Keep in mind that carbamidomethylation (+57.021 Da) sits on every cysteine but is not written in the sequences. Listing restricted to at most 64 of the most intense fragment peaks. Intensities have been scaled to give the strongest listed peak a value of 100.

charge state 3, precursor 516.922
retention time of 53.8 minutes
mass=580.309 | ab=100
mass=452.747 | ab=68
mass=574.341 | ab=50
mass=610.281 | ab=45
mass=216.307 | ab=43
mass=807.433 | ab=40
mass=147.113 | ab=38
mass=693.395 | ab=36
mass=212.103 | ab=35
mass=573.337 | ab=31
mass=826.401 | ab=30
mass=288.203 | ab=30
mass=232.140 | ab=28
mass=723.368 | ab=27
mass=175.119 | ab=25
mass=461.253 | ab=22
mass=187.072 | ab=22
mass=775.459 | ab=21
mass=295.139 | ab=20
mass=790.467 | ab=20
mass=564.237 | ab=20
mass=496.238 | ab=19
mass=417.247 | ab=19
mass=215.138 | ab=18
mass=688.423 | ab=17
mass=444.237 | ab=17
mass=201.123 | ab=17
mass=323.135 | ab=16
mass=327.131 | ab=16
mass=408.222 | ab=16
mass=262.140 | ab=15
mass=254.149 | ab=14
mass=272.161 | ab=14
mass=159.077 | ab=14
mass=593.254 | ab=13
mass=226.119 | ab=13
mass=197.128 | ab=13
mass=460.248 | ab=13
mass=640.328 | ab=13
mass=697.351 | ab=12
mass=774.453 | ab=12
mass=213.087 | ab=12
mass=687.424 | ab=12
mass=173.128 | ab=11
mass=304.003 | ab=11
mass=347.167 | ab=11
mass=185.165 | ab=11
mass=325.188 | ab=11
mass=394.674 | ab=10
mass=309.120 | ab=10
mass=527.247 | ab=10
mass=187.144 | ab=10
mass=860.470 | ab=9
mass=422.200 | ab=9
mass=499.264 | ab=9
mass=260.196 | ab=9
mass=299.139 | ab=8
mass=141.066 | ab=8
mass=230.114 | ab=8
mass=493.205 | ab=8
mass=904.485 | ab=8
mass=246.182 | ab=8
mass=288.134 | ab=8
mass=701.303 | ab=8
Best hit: ADKPDLGEINSFDK
Estimated confidence: 0.99
Modifications: none
Formula: C67H105N17O25
Calculated mass: 1547.7468 Da
Bonds covered: 9 of 13
Protein: Thymosin beta-10 (TMSB10, P21752)
Position in protein: 2-15
Taxon: Bos taurus
Observed mass: 1547.744 Da
Residues the ladder does not order: A1-D2, K3-D5, S11-F12
Peak labels: 147.113 -> y1 | 262.140 -> y2 | 496.238 -> y4 | 610.281 -> y5 | 723.368 -> y6 | 187.072 -> b2 | 527.247 -> b5 | 640.328 -> b6 | 697.351 -> b7 | 826.401 -> b8 | 593.254 -> y5-NH3 | 159.077 -> a2
Likely also present: AGPNIYELR/2 at m/z 516.78, with 175.119 -> y1 | 226.119 -> b3 | 288.203 -> y2 | 417.247 -> y3 | 580.309 -> y4 | 693.395 -> y5 | 807.433 -> y6 | 904.485 -> y7

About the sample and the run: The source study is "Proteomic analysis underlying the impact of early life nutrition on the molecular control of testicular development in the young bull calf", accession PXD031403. Taxon: Bos taurus. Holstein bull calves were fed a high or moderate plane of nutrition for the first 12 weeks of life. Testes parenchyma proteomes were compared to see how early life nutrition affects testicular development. The sample: material: testes parenchyma. The protease used was trypsin. Instrument used: Q Exactive. Fragmentation used: HCD.